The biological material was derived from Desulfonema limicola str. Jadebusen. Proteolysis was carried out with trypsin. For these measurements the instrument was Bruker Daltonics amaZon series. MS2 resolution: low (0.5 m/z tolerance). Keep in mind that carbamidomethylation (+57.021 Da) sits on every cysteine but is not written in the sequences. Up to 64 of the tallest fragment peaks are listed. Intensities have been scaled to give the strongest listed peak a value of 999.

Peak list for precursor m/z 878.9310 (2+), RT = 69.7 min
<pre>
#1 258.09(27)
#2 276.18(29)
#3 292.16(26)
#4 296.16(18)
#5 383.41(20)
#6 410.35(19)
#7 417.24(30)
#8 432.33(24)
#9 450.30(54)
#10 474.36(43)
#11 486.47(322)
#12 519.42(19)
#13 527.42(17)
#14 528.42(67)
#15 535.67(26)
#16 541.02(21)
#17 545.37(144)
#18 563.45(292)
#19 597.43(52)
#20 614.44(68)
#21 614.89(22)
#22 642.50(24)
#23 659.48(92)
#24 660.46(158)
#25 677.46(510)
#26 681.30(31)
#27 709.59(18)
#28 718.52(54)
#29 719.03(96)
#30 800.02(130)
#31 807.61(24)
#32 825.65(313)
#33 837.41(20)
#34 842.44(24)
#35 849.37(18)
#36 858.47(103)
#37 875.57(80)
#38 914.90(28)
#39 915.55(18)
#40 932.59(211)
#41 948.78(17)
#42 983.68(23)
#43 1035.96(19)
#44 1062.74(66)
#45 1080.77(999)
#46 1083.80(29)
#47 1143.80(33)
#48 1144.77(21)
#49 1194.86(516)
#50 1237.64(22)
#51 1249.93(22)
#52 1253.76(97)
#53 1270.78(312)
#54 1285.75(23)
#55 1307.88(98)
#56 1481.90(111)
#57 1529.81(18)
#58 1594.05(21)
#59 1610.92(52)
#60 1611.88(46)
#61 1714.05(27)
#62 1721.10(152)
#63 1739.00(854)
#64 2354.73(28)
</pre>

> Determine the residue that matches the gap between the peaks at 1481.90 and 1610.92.
With a residue mass of 129.04, glutamate (E) matches the gap of 129.02.

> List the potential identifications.
ASYQINPTGPNQPIEK
Match confidence: 0.99
Alternative assignments: none

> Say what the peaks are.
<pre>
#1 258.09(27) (unknown)
#2 276.18(29) (y2)
#3 292.16(26) (unknown)
#4 296.16(18) (unknown)
#5 383.41(20) (unknown)
#6 410.35(19) (unknown)
#7 417.24(30) (unknown)
#8 432.33(24) (b4-H2O)
#9 450.30(54) (b4)
#10 474.36(43) (unknown)
#11 486.47(322) (y4)
#12 519.42(19) (unknown)
#13 527.42(17) (unknown)
#14 528.42(67) (unknown)
#15 535.67(26) (unknown)
#16 541.02(21) (y10 2+)
#17 545.37(144) (b5-H2O)
#18 563.45(292) (b5)
#19 597.43(52) (y5-NH3)
#20 614.44(68) (y5)
#21 614.89(22) (unknown)
#22 642.50(24) (unknown)
#23 659.48(92) (b6-H2O)
#24 660.46(158) (b6-NH3)
#25 677.46(510) (b6)
#26 681.30(31) (unknown)
#27 709.59(18) (unknown)
#28 718.52(54) (y13 2+)
#29 719.03(96) (unknown)
#30 800.02(130) (y14 2+)
#31 807.61(24) (y7-H2O)
#32 825.65(313) (y7)
#33 837.41(20) (unknown)
#34 842.44(24) (unknown)
#35 849.37(18) (unknown)
#36 858.47(103) (b8-NH3)
#37 875.57(80) (b8)
#38 914.90(28) (unknown)
#39 915.55(18) (b9-NH3)
#40 932.59(211) (b9)
#41 948.78(17) (unknown)
#42 983.68(23) (y9)
#43 1035.96(19) (unknown)
#44 1062.74(66) (y10-H2O)
#45 1080.77(999) (y10)
#46 1083.80(29) (unknown)
#47 1143.80(33) (b11)
#48 1144.77(21) (b11 isotope)
#49 1194.86(516) (y11)
#50 1237.64(22) (unknown)
#51 1249.93(22) (unknown)
#52 1253.76(97) (b12-H2O)
#53 1270.78(312) (unknown)
#54 1285.75(23) (unknown)
#55 1307.88(98) (y12)
#56 1481.90(111) (b14)
#57 1529.81(18) (unknown)
#58 1594.05(21) (b15-NH3)
#59 1610.92(52) (b15)
#60 1611.88(46) (b15 isotope)
#61 1714.05(27) (unknown)
#62 1721.10(152) (unknown)
#63 1739.00(854) (unknown)
#64 2354.73(28) (unknown)
</pre>

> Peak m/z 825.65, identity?
m/z 825.65, ion y7, the last 7 residues (PNQPIEK), charge 1+.

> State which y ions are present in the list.
y2, y4, y5, y7, y9, y10, y11, y12, y13 and y14.